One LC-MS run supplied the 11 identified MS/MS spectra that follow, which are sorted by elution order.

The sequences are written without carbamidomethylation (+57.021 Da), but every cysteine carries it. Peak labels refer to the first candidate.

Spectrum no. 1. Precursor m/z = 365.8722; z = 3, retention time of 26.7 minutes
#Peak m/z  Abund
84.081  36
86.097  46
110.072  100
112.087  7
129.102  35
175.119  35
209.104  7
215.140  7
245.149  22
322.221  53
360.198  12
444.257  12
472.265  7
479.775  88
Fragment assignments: 175.119 [y_1]; 322.221 [y_5++]; 444.257 [y_7++]; 479.775 [y_8++]; 209.104 [b_2]; 360.198 [p-NH3+++]; 84.081 [immonium K-NH3]; 86.097 [immonium L/I]; 110.072 [immonium H]; 112.087 [immonium R-NH3]
Interpretation: HAEDALKRR
Match confidence: very high, 98%
Elemental formula: C45H78N18O14
Explained intensity: 85%
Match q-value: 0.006
Source protein: DNA helicase-related protein (PP_3691, Q88GN0)
Location: 477-485
Order not fixed by the main ion series: E3-D4, A5-R8

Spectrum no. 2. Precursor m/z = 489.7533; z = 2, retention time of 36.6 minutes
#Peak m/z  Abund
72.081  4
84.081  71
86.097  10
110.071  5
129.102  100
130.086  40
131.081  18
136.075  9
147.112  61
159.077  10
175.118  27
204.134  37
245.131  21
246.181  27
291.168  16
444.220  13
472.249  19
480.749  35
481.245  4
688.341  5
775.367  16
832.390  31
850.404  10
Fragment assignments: 147.112 [y_1]; 204.134 [y_2]; 291.168 [y_3]; 159.077 [b_2]; 444.220 [b_4]; 688.341 [b_6]; 775.367 [b_7]; 832.390 [b_8]; 129.102 [y_1-H2O]; 130.086 [y_1-NH3]; 131.081 [a_2]; 480.749 [p-H2O++]; 481.245 [p-NH3++]; 84.081 [immonium K-NH3]
Interpretation: GTERPFSGK
Match confidence: very high, 99%
Elemental formula: C42H67N13O14
Explained intensity: 77%
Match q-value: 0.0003
Source protein: Peptide methionine sulfoxide reductase MsrB (msrB, Q88LQ6)
Location: 27-35
Order not fixed by the main ion series: G1-T2, E3-R4, P5-F6

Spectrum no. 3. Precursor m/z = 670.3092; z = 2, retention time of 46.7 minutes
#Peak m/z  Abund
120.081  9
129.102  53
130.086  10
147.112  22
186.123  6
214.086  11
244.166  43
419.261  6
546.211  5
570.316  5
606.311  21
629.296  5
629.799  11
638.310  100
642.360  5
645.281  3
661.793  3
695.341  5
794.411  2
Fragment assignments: 147.112 [y_1]; 419.261 [y_4]; 695.341 [y_6]; 794.411 [y_7]; 546.211 [b_4]; 645.281 [b_5]; 129.102 [y_1-H2O]; 130.086 [y_1-NH3]; 638.310 [p-CH4SO++]; 661.793 [p-NH3++]; 120.081 [immonium F]
Interpretation: FM(ox)NHVM(ox)ESGKK
Match confidence: high, 90%
Elemental formula: C56H90N16O18S2
Explained intensity: 67%
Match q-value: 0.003
Source protein: Small ribosomal subunit protein uS7 (rpsG, Q88QN9)
Location: 26-36
Order not fixed by the main ion series: F1-H4, M6-E7, S8-K10

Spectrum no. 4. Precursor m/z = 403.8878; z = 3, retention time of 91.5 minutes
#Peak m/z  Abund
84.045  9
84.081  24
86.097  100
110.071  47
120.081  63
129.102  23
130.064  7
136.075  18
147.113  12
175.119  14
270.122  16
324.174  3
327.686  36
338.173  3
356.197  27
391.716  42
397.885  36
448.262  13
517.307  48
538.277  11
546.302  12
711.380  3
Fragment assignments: 175.119 [y_1]; 517.307 [y_4]; 327.686 [y_5++]; 711.380 [y_6]; 356.197 [y_6++]; 391.716 [y_7++]; 448.262 [y_8++]; 538.277 [b_5-H2O]; 338.173 [b_6-H2O++]; 397.885 [p-H2O+++]; 84.045 [immonium Q-NH3]; 86.097 [immonium L/I]; 110.071 [immonium H]
Interpretation: QWLAGHLQTR
Match confidence: very high, 99%
Elemental formula: C54H84N18O14
Explained intensity: 69%
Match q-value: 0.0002
Source protein: Glutamate 5-kinase (proB, Q88Q07)
Location: 271-280
Order not fixed by the main ion series: Q1-W2, L7-T9

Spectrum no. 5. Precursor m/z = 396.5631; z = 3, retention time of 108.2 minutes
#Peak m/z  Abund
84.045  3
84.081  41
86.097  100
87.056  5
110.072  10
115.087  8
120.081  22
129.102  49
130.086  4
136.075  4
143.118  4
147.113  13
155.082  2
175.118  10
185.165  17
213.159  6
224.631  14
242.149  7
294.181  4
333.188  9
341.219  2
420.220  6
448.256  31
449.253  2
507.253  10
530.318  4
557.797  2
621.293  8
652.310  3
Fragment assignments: 175.118 [y_1]; 333.188 [y_3]; 420.220 [y_4]; 507.253 [y_5]; 621.293 [y_6]; 213.159 [b_2]; 341.219 [b_4]; 185.165 [a_2]; 242.149 [internal LAG]; 86.097 [immonium L/I]; 87.056 [immonium N]
Interpretation: VLAGIINSSTGR
Match confidence: very high, 99%
Elemental formula: C50H90N16O17
Explained intensity: 45%
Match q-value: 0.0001
Source protein: 3-hydroxyisobutyrate dehydrogenase (mmsB, Q88E02)
Location: 200-211
Order not fixed by the main ion series: V1-L2, A3-G4, T10-G11

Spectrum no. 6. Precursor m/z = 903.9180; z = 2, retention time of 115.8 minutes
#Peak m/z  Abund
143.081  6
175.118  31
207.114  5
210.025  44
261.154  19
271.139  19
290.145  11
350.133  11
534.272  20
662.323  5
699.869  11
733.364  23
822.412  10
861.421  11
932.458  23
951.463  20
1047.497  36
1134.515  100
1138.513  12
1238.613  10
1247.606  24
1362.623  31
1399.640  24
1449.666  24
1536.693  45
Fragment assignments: 175.118 [y_1]; 290.145 [y_2]; 534.272 [y_4]; 662.323 [y_5]; 733.364 [y_6]; 861.421 [y_7]; 932.458 [y_8]; 1047.497 [y_9]; 1134.515 [y_10]; 1247.606 [y_11]; 1362.623 [y_12]; 1449.666 [y_13]; 1536.693 [y_14]; 143.081 [b_2]; 271.139 [b_3]
Interpretation: AAQSSDLSDAQAQMLDR
Match confidence: very high, 99%
Elemental formula: C71H119N23O30S
Explained intensity: 71%
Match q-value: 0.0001
Source protein: Aerotaxis receptor (PP_4521, Q88EE4)
Location: 257-273
Order not fixed by the main ion series: M14-L15

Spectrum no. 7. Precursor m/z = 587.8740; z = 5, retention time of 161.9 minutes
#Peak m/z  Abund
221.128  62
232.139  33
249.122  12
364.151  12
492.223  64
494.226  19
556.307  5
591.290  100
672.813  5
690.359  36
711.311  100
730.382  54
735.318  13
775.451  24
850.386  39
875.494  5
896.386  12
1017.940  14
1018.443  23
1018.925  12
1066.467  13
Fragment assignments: 232.139 [y_2]; 492.223 [y_4]; 591.290 [y_5]; 690.359 [y_6]; 850.386 [y_7]; 494.226 [y_8++]; 896.386 [y_14++]; 1017.940 [y_17++]; 1066.467 [y_18++]; 711.311 [y_18+++]; 249.122 [b_2]; 364.151 [b_3]; 221.128 [a_2]; 1018.443 [y_17++ isotope]
Interpretation: FTDIQKAPGGEGFNHWYHCVVMEGR
Match confidence: high, 90%
Elemental formula: C131H187N37O37S2
Explained intensity: 82%
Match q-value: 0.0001
Source protein: Pseudouridine synthase (rluB, A0A140FWP7)
Location: 181-205
Order not fixed by the main ion series: F1-T2, I4-A7, G9-E11, G12-Y17, M22-E23, G24-R25

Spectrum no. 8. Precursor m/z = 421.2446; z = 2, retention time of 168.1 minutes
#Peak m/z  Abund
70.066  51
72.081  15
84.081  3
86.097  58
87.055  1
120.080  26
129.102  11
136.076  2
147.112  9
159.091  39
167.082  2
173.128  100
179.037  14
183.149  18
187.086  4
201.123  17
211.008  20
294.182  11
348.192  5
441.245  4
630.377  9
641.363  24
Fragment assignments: 147.112 [y_1]; 294.182 [y_2]; 441.245 [y_3]; 641.363 [y_5]; 201.123 [b_2]; 129.102 [y_1-H2O]; 173.128 [a_2]; 348.192 [internal SLF]; 84.081 [immonium K-NH3]; 86.097 [immonium L/I]; 120.080 [immonium F]
Interpretation: SISLFFK
Match confidence: high, 95%
Elemental formula: C42H64N8O10
Explained intensity: 61%
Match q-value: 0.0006
Source protein: YhdP central domain-containing protein (PP_0938, Q88PB2)
Location: 567-573
Order not fixed by the main ion series: S1-I2, S3-L4

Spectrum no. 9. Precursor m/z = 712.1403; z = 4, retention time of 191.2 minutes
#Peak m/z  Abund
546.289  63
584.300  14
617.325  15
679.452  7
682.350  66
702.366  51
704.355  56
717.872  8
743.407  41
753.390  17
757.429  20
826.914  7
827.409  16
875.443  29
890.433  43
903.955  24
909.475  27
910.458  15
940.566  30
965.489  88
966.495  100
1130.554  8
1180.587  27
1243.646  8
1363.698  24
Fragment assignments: 743.407 [y_7]; 1363.698 [y_13]; 682.350 [y_13++]; 717.872 [y_14++]; 753.390 [y_15++]; 826.914 [y_16++]; 875.443 [y_17++]; 903.955 [y_18++]; 679.452 [b_6]; 940.566 [b_8]
Interpretation: KPLNLLFNVGPFAAPGTHEVPNNLSAK
Match confidence: high, 90%
Elemental formula: C131H205N35O36
Explained intensity: 32%
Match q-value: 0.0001
Source protein: Penicillin amidase family protein (PP_5164, Q88CL6)
Location: 687-713
Order not fixed by the main ion series: K1-L6, F7-N8, P15-V20, P21-K27
Looks chimeric with: SVEPPHPWSLIWSAPSTGGK/3 at m/z 711.70, with 546.289 [y_6]; 617.325 [y_7]; 704.355 [y_8]; 890.433 [y_9]; 1243.646 [b_11]

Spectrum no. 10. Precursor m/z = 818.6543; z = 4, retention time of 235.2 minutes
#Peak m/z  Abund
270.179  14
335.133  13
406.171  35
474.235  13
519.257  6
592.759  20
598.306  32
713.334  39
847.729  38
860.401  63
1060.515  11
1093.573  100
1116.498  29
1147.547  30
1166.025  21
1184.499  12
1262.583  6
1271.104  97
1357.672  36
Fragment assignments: 598.306 [y_5]; 713.334 [y_6]; 860.401 [y_7]; 1060.515 [y_9]; 1147.547 [y_10]; 1357.672 [y_12]; 1116.498 [y_19++]; 1166.025 [y_20++]; 1271.104 [y_22++]; 847.729 [y_22+++]; 270.179 [b_3]; 1262.583 [y_22-NH3++]; 335.133 [internal GYN]; 406.171 [internal GYNA]
Interpretation: VLGYNALPLVSCDFNHNPLSSIFDANHTR
Match confidence: high, 90%
Elemental formula: C145H219N41O44S
Explained intensity: 75%
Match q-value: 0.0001
Source protein: Glyceraldehyde-3-phosphate dehydrogenase (gapA, Q88P44)
Location: 272-300
Order not fixed by the main ion series: V1-G3, Y4-L7, P8-L9, S11-N17, P18-L19, S21-I22, A25-R29

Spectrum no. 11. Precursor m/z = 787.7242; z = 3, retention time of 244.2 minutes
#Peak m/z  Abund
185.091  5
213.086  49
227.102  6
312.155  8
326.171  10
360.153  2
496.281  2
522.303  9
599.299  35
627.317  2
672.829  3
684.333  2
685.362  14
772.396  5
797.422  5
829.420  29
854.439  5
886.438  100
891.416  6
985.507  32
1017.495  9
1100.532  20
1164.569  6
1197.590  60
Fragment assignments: 522.303 [y_4]; 685.362 [y_5]; 772.396 [y_6]; 829.420 [y_7]; 886.438 [y_8]; 985.507 [y_9]; 1100.532 [y_10]; 1197.590 [y_11]; 599.299 [y_11++]; 672.829 [y_12++]; 627.317 [b_6]; 684.333 [b_7]; 797.422 [b_8]; 854.439 [b_9]; 1017.495 [b_10]; 1164.569 [b_11]; 185.091 [internal PD-CO]; 213.086 [internal PD]; 227.102 [internal PE]; 312.155 [internal PDV]; 326.171 [internal PEV]; 360.153 [internal FPD]
Interpretation: LGMPEVGIGYFPDVGGSYFLSR
Match confidence: very high, 99%
Elemental formula: C110H161N25O31S
Explained intensity: 98%
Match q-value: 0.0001
Source protein: 3-hydroxyisobutyryl-CoA hydrolase (PP_3491, Q88H70)
Location: 141-162
Order not fixed by the main ion series: L1-V6, F19-R22

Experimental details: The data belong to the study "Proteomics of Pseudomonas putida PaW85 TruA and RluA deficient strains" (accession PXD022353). In terms of species, the sample is from Pseudomonas putida KT2440. The sample: strain: PaW85 (KT2440 isogenic); material: whole cells; genotype: truA deletion; medium: M9 glucose + casamino acids; time: mid-log phase. Digestion of the proteins employed trypsin. Measured on LTQ Orbitrap XL.